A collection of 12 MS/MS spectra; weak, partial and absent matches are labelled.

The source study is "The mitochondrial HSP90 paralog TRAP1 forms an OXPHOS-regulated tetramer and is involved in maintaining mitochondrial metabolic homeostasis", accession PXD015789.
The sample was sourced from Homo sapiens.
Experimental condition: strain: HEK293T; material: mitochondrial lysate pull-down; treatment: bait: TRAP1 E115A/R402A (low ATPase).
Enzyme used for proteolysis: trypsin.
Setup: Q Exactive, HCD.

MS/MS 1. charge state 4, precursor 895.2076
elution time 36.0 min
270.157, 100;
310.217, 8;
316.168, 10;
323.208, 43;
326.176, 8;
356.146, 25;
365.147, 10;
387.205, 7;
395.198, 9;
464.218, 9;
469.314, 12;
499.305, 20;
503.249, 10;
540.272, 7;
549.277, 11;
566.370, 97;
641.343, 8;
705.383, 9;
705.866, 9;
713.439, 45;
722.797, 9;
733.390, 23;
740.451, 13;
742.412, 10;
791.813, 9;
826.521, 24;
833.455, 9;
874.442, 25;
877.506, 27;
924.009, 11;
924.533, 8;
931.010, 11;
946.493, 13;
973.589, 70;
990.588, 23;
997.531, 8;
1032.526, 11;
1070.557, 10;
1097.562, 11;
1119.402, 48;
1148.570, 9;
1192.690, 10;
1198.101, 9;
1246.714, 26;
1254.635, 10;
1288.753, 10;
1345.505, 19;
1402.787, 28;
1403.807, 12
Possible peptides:
1) QLSPTEAFPVLVGDM[Oxidation]DN[Deamidated]SGSLNAQVIHQLGPGLR, probability 0.40
2) QLSPTEAFPVLVGDM[Oxidation]DNSGSLN[Deamidated]AQVIHQLGPGLR, probability 0.15
3) QLSPTEAFPVLVGDM[Oxidation]DNSGSLNAQVIHQLGPGLR isolated at M+1, probability 0.15
Assigned peaks, assuming the first: 499.305 [y5], 740.451 [y7], 874.442 [b8], 877.506 [y8], 990.588 [y9], 1070.557 [b10], 1148.570 [y22^2+], 1198.101 [y23^2+], 1254.635 [y24^2+], 1288.753 [y12], 1402.787 [y13]

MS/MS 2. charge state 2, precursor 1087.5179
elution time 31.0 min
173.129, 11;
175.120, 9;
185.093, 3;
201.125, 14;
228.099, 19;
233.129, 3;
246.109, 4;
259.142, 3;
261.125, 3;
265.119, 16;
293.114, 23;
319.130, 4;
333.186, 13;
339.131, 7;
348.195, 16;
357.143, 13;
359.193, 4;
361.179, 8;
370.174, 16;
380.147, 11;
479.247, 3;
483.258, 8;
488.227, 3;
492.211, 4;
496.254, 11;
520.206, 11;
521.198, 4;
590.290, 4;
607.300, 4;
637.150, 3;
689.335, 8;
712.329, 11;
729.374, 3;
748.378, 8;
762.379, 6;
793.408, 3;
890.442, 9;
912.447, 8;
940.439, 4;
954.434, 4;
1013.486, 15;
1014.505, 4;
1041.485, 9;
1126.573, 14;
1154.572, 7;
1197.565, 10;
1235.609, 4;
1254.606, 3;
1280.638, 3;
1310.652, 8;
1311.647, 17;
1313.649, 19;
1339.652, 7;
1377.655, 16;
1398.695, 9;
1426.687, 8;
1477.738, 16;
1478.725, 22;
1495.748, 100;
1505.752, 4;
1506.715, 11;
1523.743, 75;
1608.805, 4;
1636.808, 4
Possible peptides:
1) YESSALPSGQLTS[Formyl]LSEYASR, probability 0.40
2) YESSALPS[Formyl]GQLTSLSEYASR, probability 0.25
3) YESSALPSGQLT[Formyl]SLSEYASR, probability 0.20
From protein: Heat shock protein 75 kDa, mitochondrial (TRAP1, Q12931)
Assigned peaks, assuming the first: 175.120 [y1], 228.099 [internal-SSA-H2O], 246.109 [internal-SSA], 265.119 [a2], 293.114 [b2], 333.186 [y3], 359.193 [internal-SSAL], 370.174 [internal-PSGQ], 380.147 [b3], 483.258 [internal-PSGQL], 496.254 [y4], 520.206 [b5-H2O], 712.329 [y6], 762.379 [y14^2+], 940.439 [y8], 1041.485 [y9], 1154.572 [y10], 1339.652 [y12], 1426.687 [y13], 1506.715 [y14-NH3], 1523.743 [y14], 1636.808 [y15]

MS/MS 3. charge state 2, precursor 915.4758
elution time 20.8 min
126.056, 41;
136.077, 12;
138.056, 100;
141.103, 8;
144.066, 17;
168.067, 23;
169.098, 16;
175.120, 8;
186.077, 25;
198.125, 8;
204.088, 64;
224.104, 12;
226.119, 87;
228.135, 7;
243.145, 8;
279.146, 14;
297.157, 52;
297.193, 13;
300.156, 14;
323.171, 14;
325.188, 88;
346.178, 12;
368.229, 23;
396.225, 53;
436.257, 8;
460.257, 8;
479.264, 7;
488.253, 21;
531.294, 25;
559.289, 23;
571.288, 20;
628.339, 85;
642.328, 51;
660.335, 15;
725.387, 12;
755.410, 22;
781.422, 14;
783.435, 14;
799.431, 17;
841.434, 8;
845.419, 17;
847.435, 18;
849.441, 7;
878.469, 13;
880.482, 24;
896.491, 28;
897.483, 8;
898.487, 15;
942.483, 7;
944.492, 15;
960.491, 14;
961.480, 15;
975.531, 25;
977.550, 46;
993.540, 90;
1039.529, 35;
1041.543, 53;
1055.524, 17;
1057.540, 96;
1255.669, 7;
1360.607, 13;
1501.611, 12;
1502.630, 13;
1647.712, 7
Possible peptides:
1) APQVYTIPPPKEQM[Dioxidation]AK, probability 0.50
Assigned peaks: 136.077 [imm. Y], 141.103 [a2], 169.098 [b2], 279.146 [b3-H2O], 297.157 [b3], 325.188 [internal-PQV], 368.229 [a4], 396.225 [b4], 488.253 [internal-PQVY], 531.294 [a5], 559.289 [b5], 642.328 [b6-H2O], 660.335 [b6], 725.387 [b13^2+], 755.410 [b7-H2O], 845.419 [y7-H2O], 942.483 [y8-H2O], 960.491 [y8], 1039.529 [y9-H2O], 1057.540 [y9]

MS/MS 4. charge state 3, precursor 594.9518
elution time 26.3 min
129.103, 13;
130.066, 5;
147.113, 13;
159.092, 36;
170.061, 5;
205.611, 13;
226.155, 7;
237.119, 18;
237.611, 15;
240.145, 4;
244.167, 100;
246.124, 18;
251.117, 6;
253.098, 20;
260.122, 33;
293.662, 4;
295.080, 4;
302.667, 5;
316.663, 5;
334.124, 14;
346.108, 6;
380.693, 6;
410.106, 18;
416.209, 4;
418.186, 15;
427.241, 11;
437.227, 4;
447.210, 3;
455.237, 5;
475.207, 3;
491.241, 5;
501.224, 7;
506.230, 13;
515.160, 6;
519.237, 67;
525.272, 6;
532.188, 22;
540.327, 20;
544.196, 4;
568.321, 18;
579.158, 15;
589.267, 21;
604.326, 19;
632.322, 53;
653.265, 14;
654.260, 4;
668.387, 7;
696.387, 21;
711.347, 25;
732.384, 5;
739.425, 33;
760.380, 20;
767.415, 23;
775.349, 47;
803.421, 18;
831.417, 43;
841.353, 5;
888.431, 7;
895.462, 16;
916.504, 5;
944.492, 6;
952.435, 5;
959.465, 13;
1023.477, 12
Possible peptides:
1) RM[Oxidation]NTLQAIWM[Dioxidation]MDPK, probability 0.45
2) RM[Oxidation]NTLQAIWMM[Dioxidation]DPK, probability 0.40
From protein: Heat shock protein 75 kDa, mitochondrial (TRAP1, Q12931)
Assigned peaks, assuming the first: 129.103 [y1-H2O], 147.113 [y1], 159.092 [imm. W], 226.155 [y2-H2O], 240.145 [b2-CH4SO], 244.167 [y2], 251.117 [b4-H2O^2+], 260.122 [b4^2+], 295.080 [internal-M[Dioxidation]M], 316.663 [b5^2+], 380.693 [b6^2+], 410.106 [internal-M[Dioxidation]MD], 416.209 [b7^2+], 418.186 [b3], 455.237 [b4-CH4SO], 491.241 [a4], 501.224 [b4-H2O], 519.237 [b4], 568.321 [b5-CH4SO], 604.326 [a5], 632.322 [b5], 653.265 [y5], 732.384 [a6], 760.380 [b6], 767.415 [b7-CH4SO], 803.421 [a7], 831.417 [b7], 916.504 [a8], 944.492 [b8], 952.435 [y7], 1023.477 [y8]

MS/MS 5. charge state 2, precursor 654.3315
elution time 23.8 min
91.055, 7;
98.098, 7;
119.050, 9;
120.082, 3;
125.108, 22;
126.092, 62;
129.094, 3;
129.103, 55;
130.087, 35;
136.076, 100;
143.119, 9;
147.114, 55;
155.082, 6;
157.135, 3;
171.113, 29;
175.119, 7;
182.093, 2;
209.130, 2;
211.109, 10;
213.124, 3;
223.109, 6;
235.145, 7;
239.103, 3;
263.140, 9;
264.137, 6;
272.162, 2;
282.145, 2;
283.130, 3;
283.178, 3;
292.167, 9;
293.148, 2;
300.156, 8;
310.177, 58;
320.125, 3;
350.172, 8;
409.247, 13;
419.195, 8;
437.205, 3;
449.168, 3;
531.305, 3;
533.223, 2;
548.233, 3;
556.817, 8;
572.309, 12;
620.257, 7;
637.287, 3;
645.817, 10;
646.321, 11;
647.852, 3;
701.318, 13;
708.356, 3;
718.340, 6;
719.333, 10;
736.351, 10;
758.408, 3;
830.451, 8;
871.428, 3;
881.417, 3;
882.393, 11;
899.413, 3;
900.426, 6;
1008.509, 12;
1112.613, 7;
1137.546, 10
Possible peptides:
1) [Acetyl]-KESYSVYVYK, probability 0.90
Mods: acetylation on the N-terminus
Backbone bonds with an ion: 8 of 9
Order taken from the database: S3-Y4
Assigned peaks: 129.103 [y1-H2O], 130.087 [y1-NH3], 136.076 [imm. Y], 143.119 [a1], 147.114 [y1], 171.113 [b1], 235.145 [internal-VY-CO], 263.140 [internal-VY], 272.162 [a2], 282.145 [b2-H2O], 283.130 [b2-NH3], 292.167 [y2-H2O], 293.148 [y2-NH3], 300.156 [b2], 310.177 [y2], 350.172 [internal-YSV], 409.247 [y3], 437.205 [internal-SYSV], 533.223 [b4-NH3], 572.309 [y4], 620.257 [b5-NH3], 637.287 [b5], 645.817 [precursor-NH3^2+], 646.321 [precursor-NH3^2+ M+1], 708.356 [a6], 718.340 [b6-H2O], 719.333 [b6-NH3], 736.351 [b6], 758.408 [y6], 871.428 [a7], 881.417 [b7-H2O], 882.393 [b7-NH3], 899.413 [b7], 1008.509 [y8], 1137.546 [y9]

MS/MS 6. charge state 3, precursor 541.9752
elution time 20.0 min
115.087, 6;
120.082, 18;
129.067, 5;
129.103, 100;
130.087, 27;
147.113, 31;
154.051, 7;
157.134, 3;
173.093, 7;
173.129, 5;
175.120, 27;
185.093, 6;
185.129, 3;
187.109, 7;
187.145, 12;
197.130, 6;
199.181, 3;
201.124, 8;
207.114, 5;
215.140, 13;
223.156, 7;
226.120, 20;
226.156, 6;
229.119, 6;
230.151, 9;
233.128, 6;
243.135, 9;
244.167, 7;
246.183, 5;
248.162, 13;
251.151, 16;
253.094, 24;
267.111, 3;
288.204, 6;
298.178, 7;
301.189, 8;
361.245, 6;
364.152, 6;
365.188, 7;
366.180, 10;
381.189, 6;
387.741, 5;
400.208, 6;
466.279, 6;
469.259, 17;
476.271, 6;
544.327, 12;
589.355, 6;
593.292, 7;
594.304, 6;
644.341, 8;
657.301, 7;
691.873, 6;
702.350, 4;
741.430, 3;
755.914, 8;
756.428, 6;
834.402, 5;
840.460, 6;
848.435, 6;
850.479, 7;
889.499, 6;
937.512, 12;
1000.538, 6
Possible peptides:
1) IKDHIQN[Deamidated]GKLDLTK, probability 0.98
Mods: deamidation on N7
Backbone bonds with an ion: 9 of 13
From protein: Nucleolar RNA helicase 2 (DDX21, Q9NR30)
Order taken from the database: D3-Q6, G8-K9
Assigned peaks: 129.103 [y1-H2O], 130.087 [y1-NH3], 147.113 [y1], 230.151 [y2-H2O], 248.162 [y2], 361.245 [y3], 366.180 [internal-DHI], 381.189 [internal-KDH], 387.741 [y7^2+], 476.271 [y4], 589.355 [y5], 691.873 [y12^2+], 755.914 [y13^2+], 889.499 [y8], 1000.538 [y9-NH3]

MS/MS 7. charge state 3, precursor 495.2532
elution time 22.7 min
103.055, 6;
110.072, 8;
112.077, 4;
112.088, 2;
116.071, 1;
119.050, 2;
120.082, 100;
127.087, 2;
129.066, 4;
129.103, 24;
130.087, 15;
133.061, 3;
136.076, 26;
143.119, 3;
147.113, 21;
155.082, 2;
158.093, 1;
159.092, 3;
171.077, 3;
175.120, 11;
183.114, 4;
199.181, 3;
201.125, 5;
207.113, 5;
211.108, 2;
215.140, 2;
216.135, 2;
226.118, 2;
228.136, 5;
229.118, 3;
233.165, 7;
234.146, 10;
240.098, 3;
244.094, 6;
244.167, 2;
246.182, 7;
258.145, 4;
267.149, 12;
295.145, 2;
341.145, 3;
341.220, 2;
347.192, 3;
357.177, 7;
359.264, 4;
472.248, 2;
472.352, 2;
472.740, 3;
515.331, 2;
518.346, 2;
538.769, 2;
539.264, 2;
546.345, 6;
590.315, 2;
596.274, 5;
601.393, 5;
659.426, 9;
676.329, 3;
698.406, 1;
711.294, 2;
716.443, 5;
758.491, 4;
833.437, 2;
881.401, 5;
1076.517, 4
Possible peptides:
1) FFIDQSK[Formyl]KDAEK, probability 0.70
2) FFIDQS[Formyl]KKDAEK, probability 0.15
From protein: Heat shock protein 75 kDa, mitochondrial (TRAP1, Q12931)
Assigned peaks, assuming the first: 120.082 [imm. F], 129.103 [y1-H2O], 130.087 [y1-NH3], 147.113 [y1], 201.125 [internal-ID-CO], 229.118 [internal-ID], 244.094 [internal-DQ], 258.145 [y2-H2O], 267.149 [a2], 295.145 [b2], 347.192 [y3], 357.177 [internal-IDQ], 472.248 [y8-H2O^2+], 472.740 [y8-NH3^2+], 538.769 [y9^2+], 590.315 [y5], 833.437 [y7], 1076.517 [y9]

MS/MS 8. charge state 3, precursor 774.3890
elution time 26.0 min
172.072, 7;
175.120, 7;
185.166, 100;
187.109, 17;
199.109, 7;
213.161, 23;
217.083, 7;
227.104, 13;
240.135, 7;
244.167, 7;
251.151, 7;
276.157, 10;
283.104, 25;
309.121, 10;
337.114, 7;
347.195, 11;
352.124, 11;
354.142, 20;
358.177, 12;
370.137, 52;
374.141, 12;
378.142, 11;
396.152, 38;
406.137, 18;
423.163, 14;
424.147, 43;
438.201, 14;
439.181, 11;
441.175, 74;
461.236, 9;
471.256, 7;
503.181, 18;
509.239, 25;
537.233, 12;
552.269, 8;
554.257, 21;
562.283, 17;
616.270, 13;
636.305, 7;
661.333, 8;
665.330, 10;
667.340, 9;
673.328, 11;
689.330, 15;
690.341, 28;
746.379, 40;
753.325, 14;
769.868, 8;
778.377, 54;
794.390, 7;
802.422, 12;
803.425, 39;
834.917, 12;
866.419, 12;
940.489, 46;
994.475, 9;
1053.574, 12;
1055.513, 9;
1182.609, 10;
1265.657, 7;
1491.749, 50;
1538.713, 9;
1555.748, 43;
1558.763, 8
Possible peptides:
1) LVS[Dehydrated]DGQALPEM[Oxidation]EIHLQTNAEK, probability 0.55
2) LVSD[Dehydrated]GQALPEM[Oxidation]EIHLQTNAEK, probability 0.30
From protein: Heat shock protein 75 kDa, mitochondrial (TRAP1, Q12931)
Assigned peaks, assuming the first: 185.166 [a2], 213.161 [b2], 276.157 [y2], 347.195 [y3], 370.137 [internal-S[Dehydrated]DGQ], 374.141 [internal-PEM[Oxidation]], 461.236 [y4], 503.181 [internal-PEM[Oxidation]E], 562.283 [y5], 616.270 [internal-PEM[Oxidation]EI], 636.305 [b7-NH3], 665.330 [y11^2+], 690.341 [y6], 746.379 [y13-CH4SO^2+], 753.325 [internal-PEM[Oxidation]EIH], 769.868 [y13-NH3^2+], 778.377 [y13^2+], 803.425 [y7], 834.917 [y14^2+], 940.489 [y8], 1053.574 [y9], 1182.609 [y10], 1265.657 [y11-CH4SO], 1491.749 [y13-CH4SO], 1538.713 [y13-NH3], 1555.748 [y13]

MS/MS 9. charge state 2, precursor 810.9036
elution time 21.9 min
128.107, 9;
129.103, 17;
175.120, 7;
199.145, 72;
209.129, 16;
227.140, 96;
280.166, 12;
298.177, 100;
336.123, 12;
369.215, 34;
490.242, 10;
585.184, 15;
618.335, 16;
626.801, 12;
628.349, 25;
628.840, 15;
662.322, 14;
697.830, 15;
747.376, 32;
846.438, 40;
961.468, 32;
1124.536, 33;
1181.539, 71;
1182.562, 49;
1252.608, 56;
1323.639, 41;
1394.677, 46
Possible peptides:
1) [Acetyl]-ALAAAGYDVEKNNSR, probability 0.80
Assigned peaks: 175.120 [y1], 199.145 [a2], 209.129 [b2-H2O], 227.140 [b2], 280.166 [b3-H2O], 298.177 [b3], 336.123 [internal-GYD], 369.215 [b4], 490.242 [y4], 618.335 [y5], 626.801 [y11^2+], 662.322 [y12^2+], 697.830 [y13^2+], 747.376 [y6], 846.438 [y7], 961.468 [y8], 1124.536 [y9], 1181.539 [y10], 1252.608 [y11], 1323.639 [y12], 1394.677 [y13]

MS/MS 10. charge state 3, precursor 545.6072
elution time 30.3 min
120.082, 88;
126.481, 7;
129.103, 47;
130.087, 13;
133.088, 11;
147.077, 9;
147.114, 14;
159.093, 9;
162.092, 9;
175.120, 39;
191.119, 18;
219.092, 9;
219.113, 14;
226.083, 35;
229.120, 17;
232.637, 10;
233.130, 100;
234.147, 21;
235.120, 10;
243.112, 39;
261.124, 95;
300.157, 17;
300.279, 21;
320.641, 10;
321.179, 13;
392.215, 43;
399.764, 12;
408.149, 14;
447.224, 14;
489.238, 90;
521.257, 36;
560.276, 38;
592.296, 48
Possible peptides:
1) [Acetyl]-AFLDALQNQAEASSK, probability 0.90
Mods: acetylation on the N-terminus
Backbone bonds with an ion: 9 of 14
From protein: Heat shock protein 75 kDa, mitochondrial (TRAP1, Q12931)
Order taken from the database: A1-F2, L3-D4, L6-Q9
Assigned peaks: 120.082 [imm. F], 129.103 [y1-H2O], 130.087 [y1-NH3], 147.114 [y1], 229.120 [internal-LD], 233.130 [a2], 234.147 [y2], 243.112 [b2-H2O], 261.124 [b2], 300.157 [internal-LDA], 321.179 [y3], 392.215 [y4], 447.224 [internal-FLDA], 489.238 [b4], 521.257 [y5], 560.276 [b5], 592.296 [y6]

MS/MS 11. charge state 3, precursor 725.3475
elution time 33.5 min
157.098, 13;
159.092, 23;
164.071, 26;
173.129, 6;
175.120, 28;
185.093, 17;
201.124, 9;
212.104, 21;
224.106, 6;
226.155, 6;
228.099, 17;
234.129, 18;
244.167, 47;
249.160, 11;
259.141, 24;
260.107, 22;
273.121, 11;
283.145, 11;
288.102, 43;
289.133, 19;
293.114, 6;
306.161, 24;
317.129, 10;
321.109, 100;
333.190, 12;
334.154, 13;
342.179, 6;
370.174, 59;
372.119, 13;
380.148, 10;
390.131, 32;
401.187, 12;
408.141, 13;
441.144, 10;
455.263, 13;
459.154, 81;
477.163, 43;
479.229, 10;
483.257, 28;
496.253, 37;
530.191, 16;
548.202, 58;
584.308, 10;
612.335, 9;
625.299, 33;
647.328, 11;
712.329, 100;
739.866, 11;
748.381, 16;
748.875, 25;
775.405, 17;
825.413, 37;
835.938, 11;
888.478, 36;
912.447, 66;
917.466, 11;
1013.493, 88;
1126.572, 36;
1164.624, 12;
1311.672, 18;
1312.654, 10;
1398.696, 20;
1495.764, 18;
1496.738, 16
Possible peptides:
1) [Formyl]-YESSALPSGQLTSLSEYASR, probability 0.75
2) YES[Formyl]SALPSGQLTSLSEYASR, probability 0.10
From protein: Heat shock protein 75 kDa, mitochondrial (TRAP1, Q12931)
Assigned peaks, assuming the first: 157.098 [internal-PS-CO], 164.071 [a1], 173.129 [internal-SL-CO], 175.120 [y1], 185.093 [internal-PS], 201.124 [internal-SL], 273.121 [internal-SGQ], 293.114 [a2], 321.109 [b2], 333.190 [y3], 370.174 [internal-PSGQ], 380.148 [a3], 390.131 [b3-H2O], 408.141 [b3], 477.163 [b4-H2O], 479.229 [y4-NH3], 483.257 [internal-PSGQL], 496.253 [y4], 548.202 [b5-H2O], 584.308 [internal-PSGQLT], 625.299 [y5], 647.328 [y12-H2O^2+], 712.329 [y6], 739.866 [y14-NH3^2+], 748.381 [y14^2+], 825.413 [y7], 912.447 [y8], 1013.493 [y9], 1126.572 [y10], 1311.672 [y12], 1398.696 [y13], 1495.764 [y14]

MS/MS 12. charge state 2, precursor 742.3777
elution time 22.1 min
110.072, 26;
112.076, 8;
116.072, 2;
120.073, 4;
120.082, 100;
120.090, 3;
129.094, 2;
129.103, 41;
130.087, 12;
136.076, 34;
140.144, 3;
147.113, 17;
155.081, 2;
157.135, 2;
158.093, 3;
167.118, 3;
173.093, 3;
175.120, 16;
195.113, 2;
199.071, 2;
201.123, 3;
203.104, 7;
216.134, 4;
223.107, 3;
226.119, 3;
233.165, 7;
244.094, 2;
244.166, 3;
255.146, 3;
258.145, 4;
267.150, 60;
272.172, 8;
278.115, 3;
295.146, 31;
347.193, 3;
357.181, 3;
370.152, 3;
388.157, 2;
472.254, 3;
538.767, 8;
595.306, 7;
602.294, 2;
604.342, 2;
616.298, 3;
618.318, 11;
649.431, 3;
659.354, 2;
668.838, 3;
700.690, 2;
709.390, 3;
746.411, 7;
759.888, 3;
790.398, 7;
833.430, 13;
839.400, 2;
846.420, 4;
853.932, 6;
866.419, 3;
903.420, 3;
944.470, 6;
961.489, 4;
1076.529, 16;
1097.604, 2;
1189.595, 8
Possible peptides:
1) FFIDQSKK[Formyl]DAEK, probability 0.75
2) FFIDQSK[Formyl]KDAEK, probability 0.10
From protein: Heat shock protein 75 kDa, mitochondrial (TRAP1, Q12931)
Assigned peaks, assuming the first: 120.082 [imm. F], 129.103 [y1-H2O], 130.087 [y1-NH3], 147.113 [y1], 216.134 [internal-SK], 244.094 [internal-DQ], 258.145 [y2-H2O], 267.150 [a2], 295.146 [b2], 347.193 [y3], 472.254 [y8-H2O^2+], 538.767 [y9^2+], 595.306 [y10^2+], 618.318 [y5], 668.838 [y11^2+], 746.411 [y6], 833.430 [y7], 944.470 [y8-NH3], 961.489 [y8], 1076.529 [y9], 1189.595 [y10]